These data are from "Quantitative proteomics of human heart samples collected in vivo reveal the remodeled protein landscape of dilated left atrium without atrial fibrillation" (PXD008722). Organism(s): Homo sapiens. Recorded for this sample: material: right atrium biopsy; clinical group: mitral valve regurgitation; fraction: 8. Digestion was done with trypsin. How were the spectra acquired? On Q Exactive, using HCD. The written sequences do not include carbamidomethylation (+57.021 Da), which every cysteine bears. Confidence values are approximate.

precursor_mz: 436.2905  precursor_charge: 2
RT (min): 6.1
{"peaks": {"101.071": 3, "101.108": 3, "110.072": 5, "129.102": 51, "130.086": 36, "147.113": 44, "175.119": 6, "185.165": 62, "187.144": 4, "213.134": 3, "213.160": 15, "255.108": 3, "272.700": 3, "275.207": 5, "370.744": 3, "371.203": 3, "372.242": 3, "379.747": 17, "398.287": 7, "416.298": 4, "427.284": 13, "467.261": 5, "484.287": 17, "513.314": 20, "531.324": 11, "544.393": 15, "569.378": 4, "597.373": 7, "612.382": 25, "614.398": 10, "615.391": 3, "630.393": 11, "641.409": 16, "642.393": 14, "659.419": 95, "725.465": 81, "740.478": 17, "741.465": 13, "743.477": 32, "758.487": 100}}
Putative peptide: IVDRLKK
Confidence: secure, 99%
Modified residues: none; Elemental formula: C39H74N12O10; Monoisotopic mass: 870.5651 Da; Intensity explained: 84%; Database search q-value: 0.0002; Taxon: Homo sapiens
Explained peaks:
758.487,y6
659.419,y5
725.465,b6
185.165,a2
129.102,y1-H2O
147.113,y1
130.086,y1-NH3
513.314,internal DRLK
740.478,y6-H2O
379.747,y6++
484.287,b4
641.409,y5-H2O
544.393,y4
213.160,b2
642.393,y5-NH3
427.284,precursor-H2O++
741.465,y6-NH3
398.287,internal RLK
597.373,b5
275.207,y2
467.261,b4-NH3
569.378,a5
370.744,y6-H2O++
272.700,y4++
101.108,immonium K
371.203,internal VDR